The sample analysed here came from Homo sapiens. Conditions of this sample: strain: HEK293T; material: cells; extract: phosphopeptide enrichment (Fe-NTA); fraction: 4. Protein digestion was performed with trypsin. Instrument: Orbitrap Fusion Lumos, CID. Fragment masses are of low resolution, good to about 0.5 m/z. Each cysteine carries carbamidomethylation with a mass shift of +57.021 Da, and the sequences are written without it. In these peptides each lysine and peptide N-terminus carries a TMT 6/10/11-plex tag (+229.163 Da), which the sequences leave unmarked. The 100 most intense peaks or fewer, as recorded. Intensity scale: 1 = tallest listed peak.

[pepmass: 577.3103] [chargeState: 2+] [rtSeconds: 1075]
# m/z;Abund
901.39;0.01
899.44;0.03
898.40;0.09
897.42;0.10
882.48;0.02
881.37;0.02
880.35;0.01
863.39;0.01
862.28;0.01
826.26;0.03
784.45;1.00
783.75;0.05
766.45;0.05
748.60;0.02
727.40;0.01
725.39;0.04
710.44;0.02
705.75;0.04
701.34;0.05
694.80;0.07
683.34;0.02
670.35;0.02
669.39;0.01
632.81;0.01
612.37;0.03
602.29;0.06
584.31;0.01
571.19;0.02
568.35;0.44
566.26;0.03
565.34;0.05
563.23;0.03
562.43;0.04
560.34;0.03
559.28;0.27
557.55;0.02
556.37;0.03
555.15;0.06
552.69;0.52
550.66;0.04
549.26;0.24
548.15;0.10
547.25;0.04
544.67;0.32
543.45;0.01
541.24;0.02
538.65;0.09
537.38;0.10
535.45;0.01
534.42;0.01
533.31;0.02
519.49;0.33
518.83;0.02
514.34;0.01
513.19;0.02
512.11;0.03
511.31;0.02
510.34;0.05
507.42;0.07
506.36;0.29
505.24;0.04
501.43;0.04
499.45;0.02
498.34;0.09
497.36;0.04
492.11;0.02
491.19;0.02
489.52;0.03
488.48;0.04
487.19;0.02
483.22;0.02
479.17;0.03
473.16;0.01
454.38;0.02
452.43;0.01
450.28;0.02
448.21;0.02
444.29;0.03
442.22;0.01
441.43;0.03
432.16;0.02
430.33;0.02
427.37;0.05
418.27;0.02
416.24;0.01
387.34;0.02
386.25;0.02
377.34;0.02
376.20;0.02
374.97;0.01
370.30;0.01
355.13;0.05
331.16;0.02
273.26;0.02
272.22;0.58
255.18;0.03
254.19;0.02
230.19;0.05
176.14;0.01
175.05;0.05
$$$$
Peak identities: 784.45 b6-98, 272.22 y2, 552.69 y4, 568.35 prec-18(2+), 602.29 b4, 355.13 y3-98, 701.34 b5, 175.05 y1, 501.43 b3, 725.39 y7-98, 444.29 b2, 612.37 y6-98, 255.18 y2-17, 331.16 b1, 254.19 y2-18
Top candidate: TLGTVT[Phospho]PR, very strong
Formula: C44[13C]4H86N12[15N]O17P
Calculated monoisotopic mass: 1152.6107 Da
Mass error: -4.0 ppm
Explained intensity: 43%
Cleavages seen: 7 of 7
Source protein: Cyclin-dependent kinase 2-interacting protein (CINP, Q9BW66)
Residues: 5-12
Neutral mass: 1152.606 Da
Order not shown by the fragments: none